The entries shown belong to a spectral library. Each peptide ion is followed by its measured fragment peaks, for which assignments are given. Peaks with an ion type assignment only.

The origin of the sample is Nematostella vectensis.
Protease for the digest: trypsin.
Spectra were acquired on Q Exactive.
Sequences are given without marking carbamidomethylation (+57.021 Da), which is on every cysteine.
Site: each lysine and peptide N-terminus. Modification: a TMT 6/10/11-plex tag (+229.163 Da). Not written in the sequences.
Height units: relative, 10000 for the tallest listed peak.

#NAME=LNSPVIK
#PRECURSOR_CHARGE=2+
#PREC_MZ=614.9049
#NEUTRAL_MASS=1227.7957
m/z | RA | assignment
---: | ---: | ---:
169.133 | 220 | internal-PV-28
197.128 | 309 | internal-PV
230.169 | 10000 | cleaved tag
284.159 | 239 | internal-SPV
315.258 | 2313 | a(1)
343.253 | 3337 | b(1)
376.274 | 4783 | y(1)
398.202 | 165 | internal-NSPV
429.301 | 481 | a(2)
457.295 | 2690 | b(2)
489.358 | 2372 | y(2)
516.332 | 1747 | a(3)
526.316 | 458 | b(3)-18
544.327 | 2910 | b(3)
588.427 | 461 | y(3)
685.478 | 4973 | y(4)
712.453 | 790 | a(5)
740.447 | 2195 | b(5)
772.509 | 1801 | y(5)
825.536 | 519 | a(6)
853.531 | 1725 | b(6)
869.526 | 353 | y(6)-17
886.552 | 2690 | y(6)
Assignment confidence: confident, 99%